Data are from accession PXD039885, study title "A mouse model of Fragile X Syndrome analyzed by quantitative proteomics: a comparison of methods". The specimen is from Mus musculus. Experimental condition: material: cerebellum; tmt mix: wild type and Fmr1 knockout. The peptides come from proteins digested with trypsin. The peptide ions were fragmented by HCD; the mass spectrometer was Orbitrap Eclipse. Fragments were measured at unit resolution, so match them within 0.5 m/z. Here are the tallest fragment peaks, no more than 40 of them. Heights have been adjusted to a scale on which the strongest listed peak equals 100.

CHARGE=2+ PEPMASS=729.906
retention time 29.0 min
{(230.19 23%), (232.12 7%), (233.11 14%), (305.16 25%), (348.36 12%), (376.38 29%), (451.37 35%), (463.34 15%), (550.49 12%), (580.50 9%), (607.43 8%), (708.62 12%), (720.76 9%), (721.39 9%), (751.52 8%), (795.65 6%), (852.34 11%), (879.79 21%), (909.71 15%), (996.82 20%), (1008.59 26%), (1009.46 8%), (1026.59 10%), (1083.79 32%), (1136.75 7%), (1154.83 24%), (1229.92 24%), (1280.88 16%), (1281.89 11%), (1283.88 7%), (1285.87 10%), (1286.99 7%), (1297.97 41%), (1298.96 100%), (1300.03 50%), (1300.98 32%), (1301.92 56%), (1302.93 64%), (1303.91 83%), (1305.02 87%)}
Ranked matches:
1. [+304.2071]-ASSGGSQEK[+304.2071]: almost certain
Mods: a TMTpro tag on the N-terminus and a TMTpro tag on K9 | Formula: C48[13C]14H105N13[15N]4O22 | Cleavages seen: 8 of 8 | Source protein: Lysine-specific demethylase 9 (Rsbn1, Q80T69) | Protein positions: 90-98 | Protein's organism: Mus musculus
Peak annotations:
m/z 451.37: y1
m/z 1083.79: y8
m/z 376.38: b1
m/z 1008.59: b8
m/z 879.79: b7
m/z 996.82: y7
m/z 909.71: y6
m/z 463.34: b2
m/z 708.62: y3
m/z 348.36: a1
m/z 550.49: b3
m/z 721.39: precursor-H2O++
m/z 580.50: y2
m/z 607.43: b4
m/z 1009.46: b8 M+1
m/z 751.52: b6
m/z 795.65: y4